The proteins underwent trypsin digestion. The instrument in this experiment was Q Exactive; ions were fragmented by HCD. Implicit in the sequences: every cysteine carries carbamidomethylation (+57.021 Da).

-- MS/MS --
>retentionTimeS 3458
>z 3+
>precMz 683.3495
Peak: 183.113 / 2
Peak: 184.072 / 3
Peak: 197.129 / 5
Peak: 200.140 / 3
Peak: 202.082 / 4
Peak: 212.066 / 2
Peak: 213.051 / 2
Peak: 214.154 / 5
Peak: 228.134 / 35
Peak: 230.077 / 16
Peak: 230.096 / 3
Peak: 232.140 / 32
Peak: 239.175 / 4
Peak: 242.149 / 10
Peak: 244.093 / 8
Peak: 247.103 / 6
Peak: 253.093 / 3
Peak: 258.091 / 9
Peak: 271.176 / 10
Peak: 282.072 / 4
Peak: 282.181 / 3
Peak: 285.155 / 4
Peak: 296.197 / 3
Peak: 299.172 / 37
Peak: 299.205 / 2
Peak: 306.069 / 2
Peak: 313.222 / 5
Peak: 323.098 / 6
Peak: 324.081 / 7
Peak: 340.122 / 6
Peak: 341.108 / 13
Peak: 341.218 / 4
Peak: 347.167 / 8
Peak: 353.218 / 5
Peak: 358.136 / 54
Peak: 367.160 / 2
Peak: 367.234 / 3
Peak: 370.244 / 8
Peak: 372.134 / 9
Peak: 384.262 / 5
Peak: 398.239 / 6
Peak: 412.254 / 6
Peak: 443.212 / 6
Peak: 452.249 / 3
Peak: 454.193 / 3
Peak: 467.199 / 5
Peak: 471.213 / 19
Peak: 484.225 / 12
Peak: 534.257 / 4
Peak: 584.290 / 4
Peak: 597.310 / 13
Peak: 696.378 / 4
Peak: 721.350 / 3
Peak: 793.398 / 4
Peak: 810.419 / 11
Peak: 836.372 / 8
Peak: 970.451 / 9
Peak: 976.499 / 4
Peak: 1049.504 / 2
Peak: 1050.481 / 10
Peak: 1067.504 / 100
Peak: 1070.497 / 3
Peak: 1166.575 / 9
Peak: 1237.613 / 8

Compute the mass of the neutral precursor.
A neutral mass of 2047.027 Da follows from (m/z − 1.00728) × 3.

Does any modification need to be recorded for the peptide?
No modifications to list.

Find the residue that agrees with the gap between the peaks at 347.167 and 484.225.
Gap: 137.058 | Match: histidine (H) | Residue mass: 137.059

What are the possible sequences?
NDQLIGGLAVPCNVLHDGR
Est. probability: 99%

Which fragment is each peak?
197.13: internal VP | 202.08: a(2) | 212.07: b(2)-H2O | 213.05: b(2)-NH3 | 214.15: internal QL-CO | 228.13: internal IGG | 230.08: b(2) | 230.10: internal PC-CO | 232.14: y(2) | 242.15: internal QL | 244.09: internal DQ | 253.09: internal HD | 258.09: internal PC | 299.17: internal GGLA | 340.12: b(3)-H2O | 341.11: b(3)-NH3 | 341.22: internal LIGG | 347.17: y(3) | 358.14: b(3) | 372.13: internal PCN | 412.25: internal QLIG | 454.19: b(4)-NH3 | 467.20: y(4)-NH3 | 484.23: y(4) | 534.26: y(9)^2 | 584.29: internal PCNVL | 597.31: y(5) | 696.38: y(6) | 793.40: y(7)-NH3 | 810.42: y(7) | 970.45: y(8) | 1050.48: y(9)-NH3 | 1067.50: y(9) | 1166.58: y(10) | 1237.61: y(11)

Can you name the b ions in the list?
b2 and b3.